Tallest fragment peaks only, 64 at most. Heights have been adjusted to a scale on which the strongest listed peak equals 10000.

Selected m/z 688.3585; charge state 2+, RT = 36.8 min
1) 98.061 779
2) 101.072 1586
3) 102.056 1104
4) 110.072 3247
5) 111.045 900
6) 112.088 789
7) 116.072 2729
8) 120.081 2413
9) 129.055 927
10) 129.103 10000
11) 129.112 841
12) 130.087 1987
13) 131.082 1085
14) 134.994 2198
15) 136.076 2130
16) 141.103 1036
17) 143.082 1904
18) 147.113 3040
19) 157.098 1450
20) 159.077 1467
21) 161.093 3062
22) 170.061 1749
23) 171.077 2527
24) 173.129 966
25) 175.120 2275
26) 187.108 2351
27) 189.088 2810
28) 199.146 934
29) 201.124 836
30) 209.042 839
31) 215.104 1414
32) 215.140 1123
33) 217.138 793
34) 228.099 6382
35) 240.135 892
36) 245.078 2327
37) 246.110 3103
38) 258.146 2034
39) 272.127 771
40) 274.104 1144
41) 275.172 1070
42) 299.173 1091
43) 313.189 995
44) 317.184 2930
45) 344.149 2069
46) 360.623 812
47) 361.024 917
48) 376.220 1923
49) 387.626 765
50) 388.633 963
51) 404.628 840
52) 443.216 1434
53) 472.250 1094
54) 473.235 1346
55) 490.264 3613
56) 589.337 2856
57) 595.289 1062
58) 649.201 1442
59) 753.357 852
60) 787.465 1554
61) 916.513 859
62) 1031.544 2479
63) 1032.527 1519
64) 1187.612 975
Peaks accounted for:
  147.11 y_1+
  275.17 y_2+
  376.22 y_3+
  490.26 y_4+
  589.34 y_5+
  787.47 y_7+
  916.51 y_8+
  1031.54 y_9+
  189.09 b_2+
  246.11 b_3+
  129.10 y_1-H2O+
  130.09 y_1-NH3+
  258.15 y_2-NH3+
  472.25 y_4-H2O+
  473.24 y_4-NH3+
  171.08 b_2-H2O+
  228.10 b_3-H2O+
  161.09 a_2+
  272.13 int(GVD)
  313.19 int(VVN)
  344.15 int(VDE)
  443.22 int(VDEV)
  101.07 imm. Q
  102.06 imm. E
Best candidate: STGVDEVVVNTQK 99%
Modified residues: none
Formula: C57H98N16O23
Monoisotopic mass: 1374.6991 Da
Precursor error: +2.5 ppm
Cleavages seen: 10 of 12
Protein match: DUF58 domain-containing protein (KsCSTR_19150, Q1Q2F0)
Protein's organism: Kuenenia stuttgartiensis
Observed mass: 1374.702 Da
Order not shown by the fragments: S1-T2

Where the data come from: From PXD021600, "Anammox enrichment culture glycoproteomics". The study's record names Candidatus Kuenenia stuttgartensis and Candidatus Brocadia sapporoensis. Digestion enzyme: trypsin. Acquisition details: instrument Q Exactive, fragmentation HCD.